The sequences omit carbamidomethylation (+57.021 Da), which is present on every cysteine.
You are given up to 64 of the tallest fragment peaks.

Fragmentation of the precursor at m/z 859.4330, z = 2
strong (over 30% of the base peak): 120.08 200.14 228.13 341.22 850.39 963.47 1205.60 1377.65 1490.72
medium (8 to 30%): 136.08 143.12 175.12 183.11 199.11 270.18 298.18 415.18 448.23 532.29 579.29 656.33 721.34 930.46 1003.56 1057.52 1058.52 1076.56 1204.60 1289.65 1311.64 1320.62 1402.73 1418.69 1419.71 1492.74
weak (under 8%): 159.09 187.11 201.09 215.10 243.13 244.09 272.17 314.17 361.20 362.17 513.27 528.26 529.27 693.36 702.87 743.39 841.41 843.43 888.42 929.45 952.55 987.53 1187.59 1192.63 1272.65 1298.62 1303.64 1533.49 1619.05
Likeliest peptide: NLLGDELLECLSWR (confidence 0.99)
PTMs: only the fixed ones
Formula: C75H120N20O24S
Theoretical neutral mass: 1716.8505 Da
Bonds covered: 11 of 13
Protein: RAB7A-interacting MON1-CCZ1 complex subunit 1 (RIMOC1, A6NDU8)
Observed mass: 1716.851 Da
Order taken from the database: N1-L2, C10-L11
Labelled peaks:
175.12: y1
361.20: y2
448.23: y3
721.34: y5
850.39: y6
963.47: y7
1076.56: y8
1205.60: y9
1320.62: y10
1377.65: y11
1490.72: y12
228.13: b2
341.22: b3
513.27: b5
1187.59: y9-H2O
200.14: a2
243.13: int(EL)
415.18: int(LGDE)
159.09: immonium W

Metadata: Source organism: Homo sapiens. The technique used to fragment the peptides was HCD.